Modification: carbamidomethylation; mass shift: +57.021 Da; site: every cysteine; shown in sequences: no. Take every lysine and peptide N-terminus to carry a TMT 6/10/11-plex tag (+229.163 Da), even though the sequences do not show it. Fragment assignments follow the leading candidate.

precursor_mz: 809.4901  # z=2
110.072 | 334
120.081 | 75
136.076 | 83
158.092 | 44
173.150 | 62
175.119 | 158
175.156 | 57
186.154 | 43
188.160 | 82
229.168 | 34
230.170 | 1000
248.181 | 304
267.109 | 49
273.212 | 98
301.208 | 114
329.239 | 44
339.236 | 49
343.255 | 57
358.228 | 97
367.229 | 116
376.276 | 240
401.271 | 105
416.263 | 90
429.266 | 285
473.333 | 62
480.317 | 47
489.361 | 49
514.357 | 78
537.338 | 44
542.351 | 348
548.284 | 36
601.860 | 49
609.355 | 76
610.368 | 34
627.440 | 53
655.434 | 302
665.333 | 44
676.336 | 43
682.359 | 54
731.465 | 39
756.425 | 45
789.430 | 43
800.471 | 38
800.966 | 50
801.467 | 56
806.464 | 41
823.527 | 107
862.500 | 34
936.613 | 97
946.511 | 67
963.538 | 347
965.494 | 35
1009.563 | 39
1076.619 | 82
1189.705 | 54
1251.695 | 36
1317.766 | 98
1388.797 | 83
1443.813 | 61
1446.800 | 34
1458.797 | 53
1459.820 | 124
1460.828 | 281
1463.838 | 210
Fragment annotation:
mz,ion
175.119,y1
416.263,y3
682.359,y5
963.538,y8
1076.619,y9
1189.705,y10
1317.766,y12
301.208,b1
358.228,b2
429.266,b3
542.351,b4
655.434,b5
823.527,b7
936.613,b8
537.338,b9++
601.860,b10++
158.092,y1-NH3
665.333,y5-NH3
946.511,y8-NH3
273.212,a1
401.271,a3
514.357,a4
627.440,a5
800.966,prec-NH3++
267.109,int(HE)
548.284,int(PAIHE)
110.072,immonium H
230.170,cleaved tag
801.467,prec-NH3++ isotope
Peptide: AGALLPAIHEQLR
Posterior probability: 99%
PTMs: only the fixed ones | Chemical formula: C70[13C]4H125N20[15N]O19 | Calculated mass: 1616.9565 Da | Error: +5.6 ppm | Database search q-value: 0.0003 | Residues the ladder does not order: P6-A7, Q11-L12

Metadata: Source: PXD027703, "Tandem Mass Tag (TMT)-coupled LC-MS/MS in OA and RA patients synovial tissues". Sample origin: Homo sapiens. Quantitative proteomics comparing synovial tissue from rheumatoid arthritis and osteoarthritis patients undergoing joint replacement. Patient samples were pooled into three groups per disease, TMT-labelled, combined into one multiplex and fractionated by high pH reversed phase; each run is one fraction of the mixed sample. Sample conditions: run type: fraction series; material: synovial tissue; mixed groups: rheumatoid arthritis pools and osteoarthritis pools; extract: high pH reversed-phase peptide fraction. Protein cleavage by trypsin. Data were collected with HCD fragmentation on Q Exactive.